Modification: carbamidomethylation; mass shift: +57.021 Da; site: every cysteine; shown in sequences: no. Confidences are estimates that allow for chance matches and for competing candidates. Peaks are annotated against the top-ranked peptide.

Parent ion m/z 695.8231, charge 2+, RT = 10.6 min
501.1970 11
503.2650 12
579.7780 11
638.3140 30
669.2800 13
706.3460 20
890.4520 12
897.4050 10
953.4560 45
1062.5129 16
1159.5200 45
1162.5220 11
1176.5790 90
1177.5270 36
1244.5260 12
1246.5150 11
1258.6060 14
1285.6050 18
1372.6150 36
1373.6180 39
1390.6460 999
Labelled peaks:
ion	m/z
b5	501.20
y11-H2O++	579.78
y12++	638.31
b7-NH3	669.28
y8	890.45
b9-NH3	897.41
y10	1062.51
y11-NH3	1159.52
b12	1244.53
y12-NH3	1258.61
prec	1390.65
Leading candidate: DVNGDGKLDSQDK, highly likely
Formula: C55H91N17O25; Precursor mass error: -4.0 ppm; Share of listed intensity explained: 79%; Backbone bonds with an ion: 4 of 12; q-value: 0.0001; Protein: TonB-linked outer membrane protein, SusC/RagA family (SAMN05444388_11270, A0A1M5TWI7); Species: Flavobacterium johnsoniae; Residues whose order the peaks leave open: V2-N3, G4-D5, G6-D12

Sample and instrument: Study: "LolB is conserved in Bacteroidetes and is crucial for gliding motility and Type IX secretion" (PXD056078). Sample origin: Flavobacterium johnsoniae. Protein cleavage by trypsin. Instrument for these spectra: timsTOF Pro.